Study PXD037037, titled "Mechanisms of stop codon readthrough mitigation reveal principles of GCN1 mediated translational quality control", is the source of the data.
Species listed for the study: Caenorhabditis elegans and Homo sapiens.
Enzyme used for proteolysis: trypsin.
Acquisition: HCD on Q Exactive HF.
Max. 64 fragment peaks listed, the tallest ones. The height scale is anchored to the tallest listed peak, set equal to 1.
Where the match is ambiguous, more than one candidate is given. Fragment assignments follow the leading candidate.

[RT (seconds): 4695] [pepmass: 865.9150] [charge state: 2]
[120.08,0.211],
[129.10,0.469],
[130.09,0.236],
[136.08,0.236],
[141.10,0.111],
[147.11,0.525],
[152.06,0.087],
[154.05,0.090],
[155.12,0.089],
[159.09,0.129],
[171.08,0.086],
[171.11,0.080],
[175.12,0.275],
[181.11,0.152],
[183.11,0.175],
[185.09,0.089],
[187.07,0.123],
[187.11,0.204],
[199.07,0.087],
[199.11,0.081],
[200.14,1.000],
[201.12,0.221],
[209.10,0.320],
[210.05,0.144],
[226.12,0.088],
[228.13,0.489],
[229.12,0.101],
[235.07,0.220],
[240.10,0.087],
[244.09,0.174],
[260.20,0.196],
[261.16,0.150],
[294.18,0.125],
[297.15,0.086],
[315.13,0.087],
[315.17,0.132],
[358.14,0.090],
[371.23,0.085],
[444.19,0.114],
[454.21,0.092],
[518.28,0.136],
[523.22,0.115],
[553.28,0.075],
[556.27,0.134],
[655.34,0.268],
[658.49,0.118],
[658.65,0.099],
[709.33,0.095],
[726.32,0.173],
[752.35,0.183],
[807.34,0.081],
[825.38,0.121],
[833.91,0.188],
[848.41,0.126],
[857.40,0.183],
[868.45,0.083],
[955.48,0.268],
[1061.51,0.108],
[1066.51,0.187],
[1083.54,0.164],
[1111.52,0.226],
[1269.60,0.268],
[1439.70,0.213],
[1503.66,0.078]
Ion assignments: 147.11 is y1+ +K; 260.20 is y2+ +L; 518.28 is y4+ +EE; 655.34 is y5+ +H; 868.45 is y7+ +NV; 955.48 is y8+ +S; 1083.54 is y9+ +Q; 1269.60 is y10+ +W; 1503.66 is y12+ +SM[+15.9949]; 752.35 is y12++; 228.13 is b2+ +NI; 315.17 is b3+ +S; 129.10 is y1-H2O+; 130.09 is y1-NH3+; 371.23 is y3-H2O+; 1066.51 is y9-NH3+; 297.15 is b3-H2O+; 444.19 is b4-H2O+; 200.14 is a2+; 833.91 is parent-CH4SO++; 857.40 is parent-NH3++; 183.11 is int. IS-H2O; 201.12 is int. IS; 235.07 is int. SM[+15.9949]; 159.09 is immonium W
Possible sequences:
1. NISM[+15.9949]WQSNVHEELK (prob. 0.99)
Molecular formula: C74H115N21O25S
Calculated monoisotopic mass: 1729.8094 Da
Intensity explained: 54%
Backbone bonds with an ion: 10 of 13
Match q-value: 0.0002
Taxon: Caenorhabditis elegans
Observed mass: 1729.815 Da
Residues the ladder does not order: N1-I2, N8-V9